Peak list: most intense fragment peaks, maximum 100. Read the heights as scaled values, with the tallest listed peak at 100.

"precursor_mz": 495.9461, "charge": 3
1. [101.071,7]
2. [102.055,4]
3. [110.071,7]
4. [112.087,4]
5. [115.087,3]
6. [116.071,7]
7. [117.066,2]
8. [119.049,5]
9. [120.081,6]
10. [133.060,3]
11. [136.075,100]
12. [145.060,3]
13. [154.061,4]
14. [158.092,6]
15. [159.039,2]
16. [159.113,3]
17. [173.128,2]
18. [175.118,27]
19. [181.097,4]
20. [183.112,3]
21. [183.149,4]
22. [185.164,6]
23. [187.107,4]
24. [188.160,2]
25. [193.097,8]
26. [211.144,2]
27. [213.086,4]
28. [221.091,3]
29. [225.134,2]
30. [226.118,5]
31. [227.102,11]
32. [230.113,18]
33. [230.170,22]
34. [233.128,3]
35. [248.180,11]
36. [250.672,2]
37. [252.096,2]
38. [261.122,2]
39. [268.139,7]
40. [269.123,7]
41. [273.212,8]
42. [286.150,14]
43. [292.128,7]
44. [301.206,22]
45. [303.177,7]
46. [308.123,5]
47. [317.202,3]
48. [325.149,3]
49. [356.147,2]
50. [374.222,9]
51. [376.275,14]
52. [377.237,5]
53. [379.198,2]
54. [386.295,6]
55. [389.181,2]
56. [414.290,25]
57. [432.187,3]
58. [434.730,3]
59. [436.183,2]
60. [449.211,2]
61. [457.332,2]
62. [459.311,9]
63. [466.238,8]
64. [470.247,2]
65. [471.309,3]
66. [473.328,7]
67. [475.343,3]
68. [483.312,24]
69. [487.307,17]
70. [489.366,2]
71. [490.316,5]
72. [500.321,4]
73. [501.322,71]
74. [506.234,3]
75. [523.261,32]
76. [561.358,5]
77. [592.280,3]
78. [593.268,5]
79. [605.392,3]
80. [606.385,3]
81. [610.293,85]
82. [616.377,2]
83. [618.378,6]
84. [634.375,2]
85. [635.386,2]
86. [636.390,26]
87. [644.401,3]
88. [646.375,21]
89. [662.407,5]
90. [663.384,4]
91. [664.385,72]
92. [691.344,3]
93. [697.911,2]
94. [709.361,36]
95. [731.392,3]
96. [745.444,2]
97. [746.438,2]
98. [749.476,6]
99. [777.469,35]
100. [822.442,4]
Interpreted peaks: 175.118 [y1] | 303.177 [y2] | 466.238 [y3] | 523.261 [y4] | 610.293 [y5] | 709.361 [y6] | 822.442 [y7] | 301.206 [b1] | 414.290 [b2] | 501.322 [b3] | 664.385 [b4] | 777.469 [b5] | 158.092 [y1-NH3] | 286.150 [y2-NH3] | 449.211 [y3-NH3] | 506.234 [y4-NH3] | 592.280 [y5-H2O] | 593.268 [y5-NH3] | 691.344 [y6-H2O] | 483.312 [b3-H2O] | 646.375 [b4-H2O] | 273.212 [a1] | 386.295 [a2] | 473.328 [a3] | 636.390 [a4] | 749.476 [a5] | 117.066 [SG-CO internal] | 145.060 [SG internal] | 159.113 [VS-CO internal] | 187.107 [VS internal] | 193.097 [GY-CO internal] | 221.091 [GY internal] | 292.128 [YQ internal] | 308.123 [SGY internal] | 436.183 [SGYQ internal] | 101.071 [imm Q] | 112.087 [imm R-NH3] | 136.075 [imm Y] | 230.170 [cleaved tag]
Call: (+229.16)-AISYLVSGYQR
Assignment confidence: 0.99
Modified residues: a TMT 6/10/11-plex tag on the N-terminus | Calculated monoisotopic mass: 1484.8190 Da | Matched intensity: 73% | Bond coverage: 10 of 10 | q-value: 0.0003 | From protein: Pregnancy zone protein-like (PZP, A0ABI7YCX2) | Location: 1011-1021 | Neutral mass: 1484.816 Da | Order not fixed by the main ion series: none

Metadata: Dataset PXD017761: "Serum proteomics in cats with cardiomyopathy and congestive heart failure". Source species: Felis catus. Sample details: material: serum. For digestion, trypsin was used. Spectra were acquired on Q Exactive.